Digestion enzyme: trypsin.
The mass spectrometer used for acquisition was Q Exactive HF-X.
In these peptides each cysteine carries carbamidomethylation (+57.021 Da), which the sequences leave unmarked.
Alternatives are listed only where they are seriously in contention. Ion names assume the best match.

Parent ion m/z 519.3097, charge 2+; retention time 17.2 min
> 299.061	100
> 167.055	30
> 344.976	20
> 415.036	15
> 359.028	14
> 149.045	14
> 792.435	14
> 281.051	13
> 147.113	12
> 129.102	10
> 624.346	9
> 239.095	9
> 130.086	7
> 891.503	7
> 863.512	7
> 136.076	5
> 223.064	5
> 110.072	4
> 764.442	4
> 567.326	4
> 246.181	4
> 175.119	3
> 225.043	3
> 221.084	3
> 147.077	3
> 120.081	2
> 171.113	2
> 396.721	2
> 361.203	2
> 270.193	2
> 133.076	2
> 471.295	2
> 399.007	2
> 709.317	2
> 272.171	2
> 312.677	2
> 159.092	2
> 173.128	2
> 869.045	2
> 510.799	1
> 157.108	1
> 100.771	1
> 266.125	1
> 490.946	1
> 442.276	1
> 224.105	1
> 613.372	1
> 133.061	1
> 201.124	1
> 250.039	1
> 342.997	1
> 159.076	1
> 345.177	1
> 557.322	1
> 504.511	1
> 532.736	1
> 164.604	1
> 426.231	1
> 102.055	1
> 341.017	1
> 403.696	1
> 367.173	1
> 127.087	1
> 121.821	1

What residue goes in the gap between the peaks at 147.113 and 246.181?
The gap amounts to 99.068; the matching residue is valine (V) at residue mass 99.068.

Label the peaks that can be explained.
147.113: y1 +K
246.181: y2 +V
471.295: y5 +GPA
270.193: b2 +RL
567.326: b5 +PAE
624.346: b6 +G
312.677: b6++
361.203: b7++ +P
792.435: b8 +A
396.721: b8++
891.503: b9 +V
129.102: y1-H2O
130.086: y1-NH3
764.442: a8
863.512: a9
510.799: prec-NH3++
102.055: E immonium

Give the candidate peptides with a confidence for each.
- RLPAEGPAVK: secure, 99%

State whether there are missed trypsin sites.
1 found, after R1.

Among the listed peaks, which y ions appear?
y1, y2 and y5.

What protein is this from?
DNA-binding protein HupB (hupB, P9WMK7, Mycobacterium tuberculosis), residues 96 to 105.